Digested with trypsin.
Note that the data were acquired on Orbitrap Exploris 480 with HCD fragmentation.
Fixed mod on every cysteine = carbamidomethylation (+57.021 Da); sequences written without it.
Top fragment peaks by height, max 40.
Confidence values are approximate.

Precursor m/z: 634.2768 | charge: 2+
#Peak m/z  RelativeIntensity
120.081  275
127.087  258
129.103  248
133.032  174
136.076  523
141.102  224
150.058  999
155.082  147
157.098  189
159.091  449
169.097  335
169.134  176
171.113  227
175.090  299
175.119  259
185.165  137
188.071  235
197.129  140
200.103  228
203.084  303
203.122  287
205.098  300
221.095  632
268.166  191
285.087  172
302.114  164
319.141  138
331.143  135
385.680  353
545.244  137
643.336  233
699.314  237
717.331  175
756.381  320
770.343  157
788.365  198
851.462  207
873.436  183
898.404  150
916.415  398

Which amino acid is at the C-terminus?
M = methionine.

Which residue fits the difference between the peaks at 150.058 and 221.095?
The step is 71.037; alanine (A) has residue mass 71.037 and matches it.

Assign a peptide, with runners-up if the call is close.
VAMQDATAQMAM 99%

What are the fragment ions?
150.058 [y1] | 171.113 [b2] | 203.084 [y2-H2O] | 221.095 [y2] | 331.143 [internal AMQ] | 545.244 [b5] | 699.314 [b7-H2O] | 717.331 [b7] | 770.343 [b8-H2O] | 788.365 [b8] | 898.404 [b9-H2O] | 916.415 [b9]

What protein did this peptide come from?
Aconitate hydratase, mitochondrial (ACO2, Q99798), residues 96 to 107.

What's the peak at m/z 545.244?
The peak at m/z 545.244 is assigned to b5, which represents the first 5 residues (VAMQD), charge 1+.